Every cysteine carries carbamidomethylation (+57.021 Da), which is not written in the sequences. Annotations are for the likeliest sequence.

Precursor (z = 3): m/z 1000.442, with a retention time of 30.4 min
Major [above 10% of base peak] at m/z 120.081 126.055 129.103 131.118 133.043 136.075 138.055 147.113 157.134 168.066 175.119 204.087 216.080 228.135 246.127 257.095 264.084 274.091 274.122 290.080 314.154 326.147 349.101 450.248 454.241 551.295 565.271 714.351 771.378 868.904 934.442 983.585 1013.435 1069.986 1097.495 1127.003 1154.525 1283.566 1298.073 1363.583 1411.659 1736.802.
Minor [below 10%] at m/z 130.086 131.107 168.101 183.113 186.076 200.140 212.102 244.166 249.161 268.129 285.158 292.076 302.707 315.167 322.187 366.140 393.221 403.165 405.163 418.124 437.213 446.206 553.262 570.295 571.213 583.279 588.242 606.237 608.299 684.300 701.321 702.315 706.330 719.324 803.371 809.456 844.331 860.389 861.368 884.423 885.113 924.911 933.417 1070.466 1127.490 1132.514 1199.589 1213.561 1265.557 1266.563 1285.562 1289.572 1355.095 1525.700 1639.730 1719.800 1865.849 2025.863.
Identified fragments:
175.12: y(1) +R
322.19: y(2) +F
393.22: y(3) +A
450.25: y(4) +G
551.30: y(5) +T
714.35: y(6) +Y
771.38: y(7) +G
934.44: y(8) +Y
1097.50: y(9) +Y
1154.53: y(10) +G
1283.57: y(11) +E
1411.66: y(12) +K
706.33: y(12)++
1525.70: y(13) +N
1639.73: y(14) +N
1736.80: y(15) +P
868.90: y(15)++
1865.85: y(16) +E
933.42: y(16)++
2025.86: y(17) +C
1013.44: y(17)++
1069.99: y(18)++ +L
1127.00: y(19)++ +N
1298.07: y(23)++
1363.58: y(24)++ +M
274.12: b(2) +LC
405.16: b(3) +M
861.37: b(8)
1265.56: y(11)-H2O
1266.56: y(11)-NH3
1719.80: y(15)-NH3
860.39: y(15)-NH3++
924.91: y(16)-NH3++
1289.57: y(23)-NH3++
1355.10: y(24)-NH3++
844.33: b(8)-NH3
246.13: a(2)
200.14: LN-CO internal
212.10: PN internal
228.14: LN internal
264.08: CM-CO internal
285.16: GLN internal
290.08: CE internal
292.08: CM internal
315.17: KEG internal
326.15: PNN internal
349.10: CMG internal
403.17: LCE internal
454.24: PNNK internal
583.28: PNNKE internal
120.08: F immonium
133.04: C(cam) immonium
136.08: Y immonium
Match: LCMGS(fo)GLNLCEPNNKEGYYGYTGAFR
Est. probability: 65%
Measured neutral mass: 2998.304 Da

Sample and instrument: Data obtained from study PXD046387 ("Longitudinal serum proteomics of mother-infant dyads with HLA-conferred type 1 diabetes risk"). The sample was sourced from Homo sapiens. The sample: material: serum; clinical group: HLA-conferred type 1 diabetes risk. Enzymatic digestion was performed using trypsin. Acquired on Q Exactive HF with HCD.